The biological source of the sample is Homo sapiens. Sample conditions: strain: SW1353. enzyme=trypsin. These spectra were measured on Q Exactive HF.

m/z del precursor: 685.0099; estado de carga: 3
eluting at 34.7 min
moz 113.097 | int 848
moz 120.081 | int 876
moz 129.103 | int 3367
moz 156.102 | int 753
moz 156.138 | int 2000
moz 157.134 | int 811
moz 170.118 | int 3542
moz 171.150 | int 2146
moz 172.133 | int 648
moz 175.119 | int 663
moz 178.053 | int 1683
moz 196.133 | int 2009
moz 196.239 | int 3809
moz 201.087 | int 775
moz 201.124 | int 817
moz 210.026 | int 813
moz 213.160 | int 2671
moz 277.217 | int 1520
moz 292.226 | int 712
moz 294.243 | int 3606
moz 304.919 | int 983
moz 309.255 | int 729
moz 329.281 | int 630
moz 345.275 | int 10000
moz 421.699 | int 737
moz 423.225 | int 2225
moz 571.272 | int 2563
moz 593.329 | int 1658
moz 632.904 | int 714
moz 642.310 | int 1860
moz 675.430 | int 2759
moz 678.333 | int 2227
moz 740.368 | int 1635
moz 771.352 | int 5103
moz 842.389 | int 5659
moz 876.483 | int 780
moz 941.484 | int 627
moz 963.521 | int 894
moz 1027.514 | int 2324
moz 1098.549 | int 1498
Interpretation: (+57.02)-VPSTEAEALASSLM(+15.99)GLFEK
Estimated probability: 0.75
Peak assignments: 120.08 = imm. F, 129.10 = a1, 423.23 = y3, 571.27 = b5, 593.33 = y5, 642.31 = b6, 740.37 = y6, 771.35 = b7, 842.39 = b8, 876.48 = y8-CH4SO, 963.52 = y9-CH4SO, 1027.51 = y9, 1098.55 = y10